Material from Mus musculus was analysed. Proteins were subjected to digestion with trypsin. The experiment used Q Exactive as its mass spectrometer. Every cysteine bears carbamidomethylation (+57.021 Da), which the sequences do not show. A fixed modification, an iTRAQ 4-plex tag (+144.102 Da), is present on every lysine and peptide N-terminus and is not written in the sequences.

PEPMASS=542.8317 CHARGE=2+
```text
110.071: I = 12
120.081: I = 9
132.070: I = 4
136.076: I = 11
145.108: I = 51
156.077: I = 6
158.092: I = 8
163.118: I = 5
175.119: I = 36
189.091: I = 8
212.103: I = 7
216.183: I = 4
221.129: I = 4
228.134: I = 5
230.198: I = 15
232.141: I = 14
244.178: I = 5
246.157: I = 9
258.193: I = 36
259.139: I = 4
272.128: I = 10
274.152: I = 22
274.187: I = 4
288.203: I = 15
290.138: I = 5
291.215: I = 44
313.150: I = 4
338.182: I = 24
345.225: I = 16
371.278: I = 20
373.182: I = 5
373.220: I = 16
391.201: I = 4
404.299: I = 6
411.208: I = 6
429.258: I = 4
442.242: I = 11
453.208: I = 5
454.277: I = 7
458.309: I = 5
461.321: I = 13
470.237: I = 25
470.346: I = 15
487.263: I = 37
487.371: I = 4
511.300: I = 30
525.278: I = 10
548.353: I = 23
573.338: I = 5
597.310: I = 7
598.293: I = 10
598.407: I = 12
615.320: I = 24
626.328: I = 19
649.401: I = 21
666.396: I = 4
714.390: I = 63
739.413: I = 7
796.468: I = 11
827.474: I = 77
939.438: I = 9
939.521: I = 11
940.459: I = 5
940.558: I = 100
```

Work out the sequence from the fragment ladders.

Since the precursor at m/z 542.8317 has charge 2+, its neutral mass is 1083.649 Da.

y series, read from the C-terminus, starting from water plus a proton (19.018):
y1 175.119: +156.101 = R
y(n) 487.263: +312.144 = a gap (residues unknown)
y(n) 615.320: +128.057 = Q
y(n) 714.390: +99.070 = V
y(n) 827.474: +113.084 = L/I
Interval from the last y ion to the full peptide (MH+): 257.18 = L/I with the terminal +144.10

b ladder (N-terminus first), start = proton (1.007):
b1 258.193: +257.186 = L/I with the terminal +144.10
b2 371.278: +113.085 = L/I
b3 470.346: +99.068 = V
b4 598.407: +128.061 = Q

Putting the steps together: LLVQ{312.144}R. This is not a full sequence. Each L may be isoleucine.

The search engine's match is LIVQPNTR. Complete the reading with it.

312.144 = PNT (calculated 312.143)
The whole peptide comes to 1083.652 Da, against 1083.649 measured.

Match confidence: confident, 99%
Explained peaks: 827.474 = y(7) | 714.390 = y(6) | 145.108 = tag ion | 487.263 = y(4) | 175.119 = y(1) | 258.193 = b(1) | 470.237 = y(4)-17 | 615.320 = y(5) | 371.278 = b(2) | 470.346 = b(3) | 230.198 = a(1) | 598.407 = b(4) | 598.293 = y(5)-17 | 158.092 = y(1)-17 | 597.310 = y(5)-18 | 373.182 = y(3)-17 | 313.150 = internal PNT | 259.139 = y(2)-17